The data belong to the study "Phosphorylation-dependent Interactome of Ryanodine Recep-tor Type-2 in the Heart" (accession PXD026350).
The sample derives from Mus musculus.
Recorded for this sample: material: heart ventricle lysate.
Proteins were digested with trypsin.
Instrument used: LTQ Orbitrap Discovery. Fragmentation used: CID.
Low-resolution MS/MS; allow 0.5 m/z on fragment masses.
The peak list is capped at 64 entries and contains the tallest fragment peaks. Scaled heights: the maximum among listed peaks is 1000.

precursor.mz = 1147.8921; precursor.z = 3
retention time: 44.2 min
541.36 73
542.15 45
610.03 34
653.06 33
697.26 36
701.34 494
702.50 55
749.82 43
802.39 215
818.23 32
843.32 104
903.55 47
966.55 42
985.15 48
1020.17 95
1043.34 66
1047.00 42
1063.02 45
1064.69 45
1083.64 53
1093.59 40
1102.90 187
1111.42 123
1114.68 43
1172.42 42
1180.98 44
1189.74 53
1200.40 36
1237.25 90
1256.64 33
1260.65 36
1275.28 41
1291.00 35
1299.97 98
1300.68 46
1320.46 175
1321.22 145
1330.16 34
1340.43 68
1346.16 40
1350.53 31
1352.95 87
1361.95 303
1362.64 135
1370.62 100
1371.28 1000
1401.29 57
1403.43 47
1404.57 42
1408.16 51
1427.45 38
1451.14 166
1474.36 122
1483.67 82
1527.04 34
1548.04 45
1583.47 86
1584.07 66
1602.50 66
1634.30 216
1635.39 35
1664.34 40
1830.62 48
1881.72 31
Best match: (cam)-SAVLISSKPGC(cam)FVAGADINM(ox)LSSC(cam)TTPQEATR (possible)
Observed mass: 3440.654 Da
Interpreted peaks: 541.36 = b5, 697.26 = b7-18, 701.34 = y6, 702.50 = y6 iso1, 802.39 = y7, 843.32 = b8, 1020.17 = y19^2, 1102.90 = b21^2, 1180.98 = b23-18^2, 1237.25 = y11, 1299.97 = y24^2, 1320.46 = b25^2, 1350.53 = y12, 1361.95 = b26-18^2, 1371.28 = b26^2, 1403.43 = b13, 1404.57 = b13 iso1, 1451.14 = y27^2, 1474.36 = b28-18^2 or b14, 1483.67 = b28^2, 1548.04 = b29^2, 1583.47 = b30^2, 1602.50 = b16, 1634.30 = b31^2, 1830.62 = b18